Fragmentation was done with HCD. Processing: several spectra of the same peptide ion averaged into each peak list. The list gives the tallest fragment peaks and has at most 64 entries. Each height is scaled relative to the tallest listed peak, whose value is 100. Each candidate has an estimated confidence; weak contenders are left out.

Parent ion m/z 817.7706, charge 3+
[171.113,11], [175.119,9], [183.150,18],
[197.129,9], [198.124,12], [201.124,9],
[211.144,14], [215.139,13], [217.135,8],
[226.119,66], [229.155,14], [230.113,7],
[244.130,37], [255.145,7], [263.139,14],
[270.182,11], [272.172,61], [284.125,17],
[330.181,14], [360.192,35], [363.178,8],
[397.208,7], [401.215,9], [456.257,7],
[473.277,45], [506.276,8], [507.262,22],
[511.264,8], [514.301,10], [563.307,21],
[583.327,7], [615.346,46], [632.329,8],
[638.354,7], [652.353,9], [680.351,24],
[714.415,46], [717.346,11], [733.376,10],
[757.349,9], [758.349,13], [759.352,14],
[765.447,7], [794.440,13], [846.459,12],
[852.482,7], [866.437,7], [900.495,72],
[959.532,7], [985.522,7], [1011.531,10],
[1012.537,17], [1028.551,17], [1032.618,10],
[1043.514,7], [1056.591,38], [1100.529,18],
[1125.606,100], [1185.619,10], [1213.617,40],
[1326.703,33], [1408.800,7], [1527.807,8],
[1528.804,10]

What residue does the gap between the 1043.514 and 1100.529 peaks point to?
The gap equals 57.015 and corresponds to glycine (G), which has a residue mass of 57.021.

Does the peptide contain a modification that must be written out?
Modifications to report: none.

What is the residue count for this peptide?
Its length is 20 residues.

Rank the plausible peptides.
ISFWPQHFGLIPQWVTLEPR
Probability: 99%

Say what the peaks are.
175.12: y1, 272.17: y2, 401.22: y3, 514.30: y4, 615.35: y5, 714.42: y6, 900.50: y7, 1028.55: y8, 1125.61: y9, 563.31: y9^2, 1408.80: y12, 201.12: b2, 1043.51: b8, 1100.53: b9, 1213.62: b10, 1326.70: b11, 255.15: y2-17, 1011.53: y8-17, 330.18: b3-18, 1185.62: a10, 171.11: int GL, 183.15: int IP-28, 197.13: int TL-18, 198.12: int PQ-28, 211.14: int IP, 215.14: int TL, 226.12: int PQ, 363.18: int PQH, 511.26: int PQWV, 680.35: int PQHFGL

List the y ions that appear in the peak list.
y1, y2, y3, y4, y5, y6, y7, y8, y9 and y12.